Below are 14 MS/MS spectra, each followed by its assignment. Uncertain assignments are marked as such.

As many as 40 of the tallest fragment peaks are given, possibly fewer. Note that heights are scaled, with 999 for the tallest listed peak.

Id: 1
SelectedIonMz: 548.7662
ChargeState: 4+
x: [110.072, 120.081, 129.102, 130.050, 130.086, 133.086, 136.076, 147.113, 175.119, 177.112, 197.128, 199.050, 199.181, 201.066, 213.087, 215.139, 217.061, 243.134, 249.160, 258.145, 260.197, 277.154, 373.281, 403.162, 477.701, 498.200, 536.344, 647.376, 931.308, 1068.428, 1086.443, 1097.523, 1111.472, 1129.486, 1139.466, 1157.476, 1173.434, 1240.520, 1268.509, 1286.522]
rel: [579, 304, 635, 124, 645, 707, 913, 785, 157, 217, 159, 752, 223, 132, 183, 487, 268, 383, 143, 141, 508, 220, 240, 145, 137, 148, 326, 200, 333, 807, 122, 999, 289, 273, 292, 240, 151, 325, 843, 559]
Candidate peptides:
#1 ELLPDGPPDNAELEQYLIK plus a calcium ion in place of two protons (+37.947 Da), site not determined (0.40)
Ion assignments:
- y1, 147.113
- y2, 260.197
- y3, 373.281
- y4, 536.344
- b2, 243.134
- b10, 1086.443
- b11, 1157.476
- b12, 1286.522
- y1-H2O, 129.102
- y1-NH3, 130.086
- y5-NH3, 647.376
- b10-H2O, 1068.428
- b11-H2O, 1139.466
- b12-H2O, 1268.509
- a2, 215.139
- a11, 1129.486
- int PD, 213.087
- int YL-CO, 249.160
- int YL, 277.154
- imm Y, 136.076

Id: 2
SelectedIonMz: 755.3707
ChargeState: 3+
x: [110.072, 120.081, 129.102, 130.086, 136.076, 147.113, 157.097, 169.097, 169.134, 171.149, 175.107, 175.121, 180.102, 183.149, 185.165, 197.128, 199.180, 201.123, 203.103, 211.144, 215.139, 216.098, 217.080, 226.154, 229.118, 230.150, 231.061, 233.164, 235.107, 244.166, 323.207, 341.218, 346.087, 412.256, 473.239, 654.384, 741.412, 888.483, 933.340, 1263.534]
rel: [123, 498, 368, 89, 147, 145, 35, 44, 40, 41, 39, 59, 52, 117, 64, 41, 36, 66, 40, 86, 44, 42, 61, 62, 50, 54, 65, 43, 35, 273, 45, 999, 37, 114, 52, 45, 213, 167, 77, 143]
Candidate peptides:
#1 TTKPIFDDDDDLFSEIAPPK (0.90)
PTMs: none | Order not shown by the fragments: K3-D11, E15-I16
Ion assignments:
- y1, 147.113
- y2, 244.166
- y3, 341.218
- y4, 412.256
- y6, 654.384
- y7, 741.412
- y8, 888.483
- b2, 203.103
- b11, 1263.534
- y1-H2O, 129.102
- y1-NH3, 130.086
- y2-H2O, 226.154
- y3-H2O, 323.207
- b3-H2O 2+, 157.097
- a2, 175.107
- int AP, 169.097
- int PI-CO, 183.149
- int DL-CO, 201.123
- int PI, 211.144
- int SE, 217.080
- int DL, 229.118
- int TK, 230.150
- int DD, 231.061
- int FS, 235.107
- int DDD, 346.087
- int PIFD, 473.239
- imm F, 120.081

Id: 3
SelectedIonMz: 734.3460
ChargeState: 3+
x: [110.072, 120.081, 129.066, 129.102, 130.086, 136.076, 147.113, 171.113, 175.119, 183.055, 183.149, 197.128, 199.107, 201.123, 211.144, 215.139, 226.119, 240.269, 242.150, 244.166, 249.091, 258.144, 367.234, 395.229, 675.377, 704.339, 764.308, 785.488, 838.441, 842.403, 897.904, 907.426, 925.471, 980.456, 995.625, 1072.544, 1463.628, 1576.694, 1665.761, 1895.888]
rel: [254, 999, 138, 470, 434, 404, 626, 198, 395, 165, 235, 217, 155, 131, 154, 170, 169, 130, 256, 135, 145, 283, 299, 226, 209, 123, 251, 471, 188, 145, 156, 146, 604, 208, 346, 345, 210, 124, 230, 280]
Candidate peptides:
#1 GALM[Oxidation]EALLSAEEEELATLEK and a calcium ion in place of two protons (+37.947 Da), position not fixed by the fragments (0.30)
Ion assignments:
- y1, 147.113
- y15 2+, 842.403
- b2, 129.066
- b3, 242.150
- y1-H2O, 129.102
- y1-NH3, 130.086
- y2-H2O, 258.144
- y17-CH4SO, 1895.888
- b14-CH4SO, 1463.628

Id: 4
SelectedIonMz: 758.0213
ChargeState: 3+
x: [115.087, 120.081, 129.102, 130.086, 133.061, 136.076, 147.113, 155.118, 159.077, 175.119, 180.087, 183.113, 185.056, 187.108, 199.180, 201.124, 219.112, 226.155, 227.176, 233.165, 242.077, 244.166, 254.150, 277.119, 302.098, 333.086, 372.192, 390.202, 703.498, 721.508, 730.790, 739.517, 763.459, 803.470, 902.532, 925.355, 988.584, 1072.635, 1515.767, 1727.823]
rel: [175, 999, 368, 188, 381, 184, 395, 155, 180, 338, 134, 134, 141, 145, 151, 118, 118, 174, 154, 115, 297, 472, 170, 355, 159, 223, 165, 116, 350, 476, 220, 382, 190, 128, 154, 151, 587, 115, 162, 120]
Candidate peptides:
#1 DC[Carbamidomethyl]GLVYQQLTEDLVGPTTPK and a calcium ion in place of two protons (+37.947 Da), position not fixed by the fragments (0.40)
Ion assignments:
- y1, 147.113
- y2, 244.166
- y15, 1727.823
- b3, 333.086
- y1-H2O, 129.102
- y1-NH3, 130.086
- y2-H2O, 226.155
- imm Y, 136.076

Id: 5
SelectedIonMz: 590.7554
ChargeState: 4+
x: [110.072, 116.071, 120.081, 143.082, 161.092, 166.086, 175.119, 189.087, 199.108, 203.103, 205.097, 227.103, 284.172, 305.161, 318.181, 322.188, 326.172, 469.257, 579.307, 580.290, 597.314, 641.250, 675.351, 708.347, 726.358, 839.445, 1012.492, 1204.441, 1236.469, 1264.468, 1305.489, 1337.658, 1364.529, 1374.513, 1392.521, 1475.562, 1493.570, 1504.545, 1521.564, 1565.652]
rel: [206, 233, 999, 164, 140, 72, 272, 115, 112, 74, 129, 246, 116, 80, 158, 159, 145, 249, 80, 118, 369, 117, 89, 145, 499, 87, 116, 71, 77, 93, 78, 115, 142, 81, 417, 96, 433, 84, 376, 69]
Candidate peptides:
#1 STTENFASETSAQEIEQFFR, carrying a calcium ion in place of two protons (+37.947 Da) at an undetermined site (0.40)
Ion assignments:
- y1, 175.119
- y2, 322.188
- y3, 469.257
- y4, 597.314
- y5, 726.358
- y6, 839.445
- b2, 189.087
- b12, 1264.468
- b13, 1392.521
- b14, 1521.564
- y2-NH3, 305.161
- y4-H2O, 579.307
- y4-NH3, 580.290
- y5-H2O, 708.347
- y11-H2O, 1337.658
- b13-H2O, 1374.513
- b14-NH3, 1504.545
- a2, 161.092
- a12, 1236.469
- a13, 1364.529
- a14, 1493.570
- int TT, 203.103
- imm F, 120.081

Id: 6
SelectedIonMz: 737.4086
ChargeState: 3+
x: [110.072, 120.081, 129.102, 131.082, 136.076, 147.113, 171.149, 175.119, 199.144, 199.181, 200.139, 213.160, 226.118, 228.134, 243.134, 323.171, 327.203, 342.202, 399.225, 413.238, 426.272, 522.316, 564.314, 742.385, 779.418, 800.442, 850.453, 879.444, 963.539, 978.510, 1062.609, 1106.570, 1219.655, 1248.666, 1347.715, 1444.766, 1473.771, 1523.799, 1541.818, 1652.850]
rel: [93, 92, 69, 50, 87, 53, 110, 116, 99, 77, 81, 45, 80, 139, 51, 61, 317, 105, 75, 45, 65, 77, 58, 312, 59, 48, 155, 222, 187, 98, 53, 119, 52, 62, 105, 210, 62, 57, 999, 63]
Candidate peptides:
#1 VVQVLEPPQIQVHPASSQPR as its M+1 isotope (0.99)
PTMs: none | Order not shown by the fragments: L5-E6, A15-P19
Ion assignments:
- y1, 175.119
- y6 2+, 323.171
- y7, 742.385
- y8, 879.444
- y9, 978.510
- y10, 1106.570
- y11, 1219.655
- y12, 1347.715
- y13, 1444.766
- y14, 1541.818
- b2, 199.144
- b3, 327.203
- b4, 426.272
- y14-H2O, 1523.799
- y15-H2O, 1652.850
- a2, 171.149
- int VQ-CO, 200.139
- int VL, 213.160
- int PQ, 226.118
- int VQ, 228.134
- int LE, 243.134
- int VLE, 342.202
- int PPQIQ, 564.314
- imm H, 110.072

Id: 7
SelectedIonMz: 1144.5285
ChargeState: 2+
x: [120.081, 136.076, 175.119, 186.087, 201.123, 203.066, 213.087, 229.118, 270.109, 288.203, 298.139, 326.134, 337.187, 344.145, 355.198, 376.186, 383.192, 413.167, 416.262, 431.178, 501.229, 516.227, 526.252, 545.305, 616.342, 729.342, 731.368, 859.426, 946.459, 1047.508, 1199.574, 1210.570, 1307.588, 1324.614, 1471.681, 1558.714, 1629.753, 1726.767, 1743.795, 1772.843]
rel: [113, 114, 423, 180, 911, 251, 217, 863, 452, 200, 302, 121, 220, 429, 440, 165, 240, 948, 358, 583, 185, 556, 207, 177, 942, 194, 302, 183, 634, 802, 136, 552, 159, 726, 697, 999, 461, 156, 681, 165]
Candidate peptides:
#1 DIDSINASFNYTSQDAEQLR as its M+1 isotope (0.99)
PTMs: none | Order not shown by the fragments: D1-I2
Ion assignments:
- y1, 175.119
- y2, 288.203
- y3, 416.262
- y4, 545.305
- y5, 616.342
- y6, 731.368
- y7, 859.426
- y8, 946.459
- y9, 1047.508
- y10, 1210.570
- y11, 1324.614
- y12, 1471.681
- y13, 1558.714
- y14, 1629.753
- y15, 1743.795
- b2, 229.118
- b3, 344.145
- b4, 431.178
- b7, 729.342
- y11-NH3, 1307.588
- y15-NH3, 1726.767
- b3-H2O, 326.134
- b4-H2O, 413.167
- b5-H2O, 526.252
- a2, 201.123
- int NA, 186.087
- int DS, 203.066
- imm F, 120.081
- imm Y, 136.076

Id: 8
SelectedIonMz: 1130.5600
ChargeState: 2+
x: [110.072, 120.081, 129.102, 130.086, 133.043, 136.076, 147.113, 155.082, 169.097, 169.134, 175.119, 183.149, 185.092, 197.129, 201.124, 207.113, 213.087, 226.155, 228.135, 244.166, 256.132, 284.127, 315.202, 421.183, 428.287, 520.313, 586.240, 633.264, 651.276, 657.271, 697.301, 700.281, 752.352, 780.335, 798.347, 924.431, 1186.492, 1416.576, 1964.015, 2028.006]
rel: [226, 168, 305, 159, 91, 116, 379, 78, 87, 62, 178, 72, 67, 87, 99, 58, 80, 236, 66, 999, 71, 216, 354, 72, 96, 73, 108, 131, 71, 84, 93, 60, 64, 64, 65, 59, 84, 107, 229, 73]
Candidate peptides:
#1 ETPGEHFENLDM[Oxidation]ITSLLAPK as its M+2 isotope (0.90)
PTMs: oxidation on M12 | Order not shown by the fragments: E1-T2, P3-H6, E8-M12, I13-L16
Ion assignments:
- y1, 147.113
- y2, 244.166
- y3, 315.202
- y4, 428.287
- y18, 2028.006
- b6, 651.276
- b7, 798.347
- b12, 1416.576
- y1-H2O, 129.102
- y1-NH3, 130.086
- y2-H2O, 226.155
- y18-CH4SO, 1964.015
- b2-H2O, 213.087
- b6-H2O, 633.264
- b7-H2O, 780.335
- b12-NH3 2+, 700.281
- int PG, 155.082
- int AP, 169.097
- int SL, 201.124
- int NL, 228.135
- int TPG, 256.132
- int PGE, 284.127
- int PGEH, 421.183
- imm H, 110.072
- imm F, 120.081

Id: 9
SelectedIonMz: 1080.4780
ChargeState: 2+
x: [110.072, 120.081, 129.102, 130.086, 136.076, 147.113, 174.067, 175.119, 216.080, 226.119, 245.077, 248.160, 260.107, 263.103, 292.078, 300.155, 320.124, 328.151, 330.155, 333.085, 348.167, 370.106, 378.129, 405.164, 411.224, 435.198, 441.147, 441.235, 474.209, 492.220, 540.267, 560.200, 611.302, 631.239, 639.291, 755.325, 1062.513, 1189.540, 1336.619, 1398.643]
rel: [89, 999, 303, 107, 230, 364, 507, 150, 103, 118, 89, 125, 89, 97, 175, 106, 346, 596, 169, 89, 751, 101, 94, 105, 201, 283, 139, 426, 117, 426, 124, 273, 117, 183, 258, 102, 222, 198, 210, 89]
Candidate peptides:
#1 GDFVC[Carbamidomethyl]MLFSETFNAEYTK as its M+1 isotope (0.90)
PTMs: carbamidomethylation on C5 | Order not shown by the fragments: G1-F3, V4-L7, S9-N13
Ion assignments:
- y1, 147.113
- y2, 248.160
- y3, 411.224
- y4, 540.267
- y5, 611.302
- y10, 1189.540
- y11, 1336.619
- b3, 320.124
- y1-H2O, 129.102
- y1-NH3, 130.086
- int C[Carbamidomethyl]ML, 405.164
- imm F, 120.081
- imm Y, 136.076

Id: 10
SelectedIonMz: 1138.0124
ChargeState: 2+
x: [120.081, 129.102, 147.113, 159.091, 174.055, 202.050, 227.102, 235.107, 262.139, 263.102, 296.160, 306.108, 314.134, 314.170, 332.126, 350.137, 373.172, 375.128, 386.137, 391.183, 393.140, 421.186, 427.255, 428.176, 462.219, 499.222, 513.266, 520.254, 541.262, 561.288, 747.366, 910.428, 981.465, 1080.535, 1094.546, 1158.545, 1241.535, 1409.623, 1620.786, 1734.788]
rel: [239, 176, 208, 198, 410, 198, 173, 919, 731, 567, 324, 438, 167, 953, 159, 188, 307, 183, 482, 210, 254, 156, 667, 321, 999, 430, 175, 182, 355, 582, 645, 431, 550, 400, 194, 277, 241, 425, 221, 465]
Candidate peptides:
#1 DFSW[Dioxidation]SPTDNIVAYWVAEDK (0.85)
PTMs: dioxidation on W4 | Order not shown by the fragments: D1-F2, W4-S5, P6-I10
Ion assignments:
- y1, 147.113
- y2, 262.139
- y3, 391.183
- y4, 462.219
- y5, 561.288
- y6, 747.366
- y7, 910.428
- y8, 981.465
- y9, 1080.535
- y14, 1620.786
- b2, 263.102
- b3, 350.137
- y1-H2O, 129.102
- y3-H2O, 373.172
- b3-H2O, 332.126
- a2, 235.107
- int SW[Dioxidation], 306.108
- int PTD, 314.134
- int SW[Dioxidation]S-H2O, 375.128
- int SW[Dioxidation]S, 393.140
- int AYW, 421.186
- int PTDN, 428.176
- int VAYW, 520.254
- int PTDNI, 541.262
- imm F, 120.081
- imm W, 159.091

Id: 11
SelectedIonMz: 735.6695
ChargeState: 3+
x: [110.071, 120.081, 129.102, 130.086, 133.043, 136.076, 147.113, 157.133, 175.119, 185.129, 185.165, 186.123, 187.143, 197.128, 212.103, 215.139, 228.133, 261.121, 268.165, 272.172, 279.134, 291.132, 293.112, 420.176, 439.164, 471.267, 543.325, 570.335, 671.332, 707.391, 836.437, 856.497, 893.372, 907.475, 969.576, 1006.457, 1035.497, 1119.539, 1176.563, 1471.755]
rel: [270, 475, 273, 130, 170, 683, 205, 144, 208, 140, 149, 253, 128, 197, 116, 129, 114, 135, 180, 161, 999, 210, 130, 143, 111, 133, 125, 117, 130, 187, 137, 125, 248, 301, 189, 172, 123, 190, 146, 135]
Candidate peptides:
#1 EVHHMC[Carbamidomethyl]VLLGYGADAIC[Carbamidomethyl]PY (0.90)
PTMs: carbamidomethylation on C6 and carbamidomethylation on C17 | Order not shown by the fragments: E1-V7, Y11-I16, P18-Y19
Ion assignments:
- y2, 279.134
- y3, 439.164
- b7, 893.372
- b8, 1006.457
- b9, 1119.539
- b10, 1176.563
- y2-H2O, 261.121
- imm H, 110.071
- imm C(cam), 133.043
- imm Y, 136.076

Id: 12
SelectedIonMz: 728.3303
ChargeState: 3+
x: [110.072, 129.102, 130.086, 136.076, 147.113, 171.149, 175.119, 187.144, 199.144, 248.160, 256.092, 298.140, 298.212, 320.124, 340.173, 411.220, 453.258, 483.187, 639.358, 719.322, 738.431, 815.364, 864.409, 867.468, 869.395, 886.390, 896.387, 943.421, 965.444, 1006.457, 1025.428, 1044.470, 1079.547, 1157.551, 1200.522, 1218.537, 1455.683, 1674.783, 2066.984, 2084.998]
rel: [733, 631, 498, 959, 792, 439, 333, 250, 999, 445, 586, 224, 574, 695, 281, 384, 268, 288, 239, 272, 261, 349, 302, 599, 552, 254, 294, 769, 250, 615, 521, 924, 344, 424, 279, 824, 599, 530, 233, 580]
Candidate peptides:
#1 RNS[Phospho]LSVVEPDHGQASDYTK (0.75)
#2 RNSLS[Phospho]VVEPDHGQASDYTK (0.15)
Ion assignments (best match):
- y1, 147.113
- y2, 248.160
- y3, 411.220
- y8, 869.395
- y9, 1006.457
- y11, 1218.537
- b8, 965.444
- y1-H2O, 129.102
- y1-NH3, 130.086
- y5-H2O 2+, 298.140
- y11-H2O, 1200.522
- y16-H2O 2+, 864.409
- b3-H3PO4, 340.173
- b4-H3PO4, 453.258
- b6-H3PO4, 639.358
- b6-H2O, 719.322
- b7-H3PO4, 738.431
- b8-H3PO4, 867.468
- b10-H3PO4, 1079.547
- b16-H3PO4, 1674.783
- int VV-CO, 171.149
- int VV, 199.144
- imm H, 110.072
- imm Y, 136.076

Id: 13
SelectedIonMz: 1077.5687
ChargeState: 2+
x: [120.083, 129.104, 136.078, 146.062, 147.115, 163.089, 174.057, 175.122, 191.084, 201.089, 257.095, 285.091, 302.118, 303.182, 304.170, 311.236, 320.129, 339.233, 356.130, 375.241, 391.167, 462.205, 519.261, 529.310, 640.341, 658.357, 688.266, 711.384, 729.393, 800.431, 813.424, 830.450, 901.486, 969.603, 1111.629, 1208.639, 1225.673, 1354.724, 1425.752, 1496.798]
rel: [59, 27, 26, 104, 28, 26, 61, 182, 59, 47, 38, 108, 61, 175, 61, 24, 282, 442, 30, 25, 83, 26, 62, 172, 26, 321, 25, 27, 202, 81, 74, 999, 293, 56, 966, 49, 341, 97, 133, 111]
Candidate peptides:
#1 LLLWEAAENPLAPLTSEQR as its M+3 isotope (0.90)
PTMs: none | Order not shown by the fragments: L1-W4, P10-L11, P13-T15, S16-E17
Ion assignments:
- y1, 175.122
- y2, 303.182
- y4, 519.261
- y7, 830.450
- y8, 901.486
- y10, 1111.629
- y11, 1225.673
- y12, 1354.724
- y13, 1425.752
- y14, 1496.798
- y15 2+, 813.424
- y11-NH3, 1208.639
- int EA, 201.089

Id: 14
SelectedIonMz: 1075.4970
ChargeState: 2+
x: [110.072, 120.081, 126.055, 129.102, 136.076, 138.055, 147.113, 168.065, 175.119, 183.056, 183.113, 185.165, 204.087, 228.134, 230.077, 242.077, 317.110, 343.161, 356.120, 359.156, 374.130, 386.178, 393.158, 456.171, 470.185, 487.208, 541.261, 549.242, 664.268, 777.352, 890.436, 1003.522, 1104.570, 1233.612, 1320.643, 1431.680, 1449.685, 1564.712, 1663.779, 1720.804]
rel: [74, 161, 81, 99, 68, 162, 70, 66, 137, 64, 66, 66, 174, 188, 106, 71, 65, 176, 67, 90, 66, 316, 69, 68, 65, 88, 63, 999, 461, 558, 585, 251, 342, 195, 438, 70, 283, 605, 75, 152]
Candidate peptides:
#1 LNDSGVDESETIILDYGD[Dehydrated]GR (0.85)
PTMs: dehydration on D18 | Order not shown by the fragments: L1-N2, G17-G19
Ion assignments:
- y1, 175.119
- y4, 386.178
- y5, 549.242
- y6, 664.268
- y7, 777.352
- y8, 890.436
- y9, 1003.522
- y10, 1104.570
- y11, 1233.612
- y12, 1320.643
- y13, 1449.685
- y14, 1564.712
- y15, 1663.779
- y16, 1720.804
- b2, 228.134
- b3, 343.161
- y13-H2O, 1431.680
- b5-NH3, 470.185
- int ND, 230.077
- int NDS, 317.110
- int DSGV, 359.156
- int NDSG, 374.130
- imm Y, 136.076

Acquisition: Organisms in this study: Spodoptera frugiperda and Trichoplusia ni. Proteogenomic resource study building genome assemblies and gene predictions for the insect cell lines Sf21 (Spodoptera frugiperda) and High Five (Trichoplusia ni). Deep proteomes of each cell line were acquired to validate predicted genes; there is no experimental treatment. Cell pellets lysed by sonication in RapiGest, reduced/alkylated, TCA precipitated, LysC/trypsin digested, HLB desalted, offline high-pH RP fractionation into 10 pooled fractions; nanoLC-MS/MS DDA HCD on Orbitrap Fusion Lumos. Protein digestion was performed with trypsin. The software merged each recognised isotope cluster into one peak at charge 1.